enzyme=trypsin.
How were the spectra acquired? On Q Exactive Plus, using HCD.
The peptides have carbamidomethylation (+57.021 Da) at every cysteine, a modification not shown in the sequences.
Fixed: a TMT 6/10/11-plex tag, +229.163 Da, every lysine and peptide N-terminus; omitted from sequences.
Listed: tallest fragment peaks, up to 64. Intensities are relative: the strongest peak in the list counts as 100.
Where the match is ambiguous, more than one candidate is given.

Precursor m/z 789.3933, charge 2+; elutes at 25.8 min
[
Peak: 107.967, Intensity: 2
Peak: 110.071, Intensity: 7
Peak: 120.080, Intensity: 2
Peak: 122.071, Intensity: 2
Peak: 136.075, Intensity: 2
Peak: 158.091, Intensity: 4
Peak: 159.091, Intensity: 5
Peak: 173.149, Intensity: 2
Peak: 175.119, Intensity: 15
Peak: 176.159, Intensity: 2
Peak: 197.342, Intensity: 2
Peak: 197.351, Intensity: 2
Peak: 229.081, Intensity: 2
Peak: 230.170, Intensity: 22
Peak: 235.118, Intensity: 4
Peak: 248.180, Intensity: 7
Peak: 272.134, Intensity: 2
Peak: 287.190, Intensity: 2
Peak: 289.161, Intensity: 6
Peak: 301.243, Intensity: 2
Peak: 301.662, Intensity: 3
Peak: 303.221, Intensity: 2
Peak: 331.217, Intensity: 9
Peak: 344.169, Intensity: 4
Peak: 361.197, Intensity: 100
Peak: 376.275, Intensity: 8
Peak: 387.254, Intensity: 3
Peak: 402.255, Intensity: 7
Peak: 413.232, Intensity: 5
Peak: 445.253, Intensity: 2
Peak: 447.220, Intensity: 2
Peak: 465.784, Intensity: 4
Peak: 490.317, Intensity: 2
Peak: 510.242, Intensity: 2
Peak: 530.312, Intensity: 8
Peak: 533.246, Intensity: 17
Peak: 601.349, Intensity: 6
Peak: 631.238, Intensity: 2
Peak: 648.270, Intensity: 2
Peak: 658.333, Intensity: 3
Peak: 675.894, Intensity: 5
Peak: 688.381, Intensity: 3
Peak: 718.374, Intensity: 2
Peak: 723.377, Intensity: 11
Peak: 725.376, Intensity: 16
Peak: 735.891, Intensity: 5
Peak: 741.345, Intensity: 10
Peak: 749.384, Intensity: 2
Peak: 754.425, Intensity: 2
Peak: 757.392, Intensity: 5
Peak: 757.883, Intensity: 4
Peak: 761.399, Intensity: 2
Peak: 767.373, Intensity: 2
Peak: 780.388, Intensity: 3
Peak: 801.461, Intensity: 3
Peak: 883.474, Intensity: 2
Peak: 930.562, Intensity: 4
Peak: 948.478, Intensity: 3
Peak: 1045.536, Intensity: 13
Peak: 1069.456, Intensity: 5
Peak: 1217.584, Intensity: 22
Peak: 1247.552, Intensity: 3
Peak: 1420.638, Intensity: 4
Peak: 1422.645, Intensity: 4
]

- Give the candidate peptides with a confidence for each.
  TAQASLEN(deam)GDWR [0.99]

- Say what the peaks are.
  y1-NH3 at 158.09, immonium W at 159.09, y1 at 175.12, whole tag at 230.17, a1 at 303.22, b1 at 331.22, y2-NH3 at 344.17, y2 at 361.20, b2 at 402.26, b3 at 530.31, y4 at 533.25, b4 at 601.35, y5 at 648.27, b5 at 688.38, p-H2O++ at 780.39, b6 at 801.46, b8 at 1045.54, b10 at 1217.58, y11 at 1247.55

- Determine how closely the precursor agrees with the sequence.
  The theoretical value, m/z 789.3915, yields a relative error of +2.3 ppm.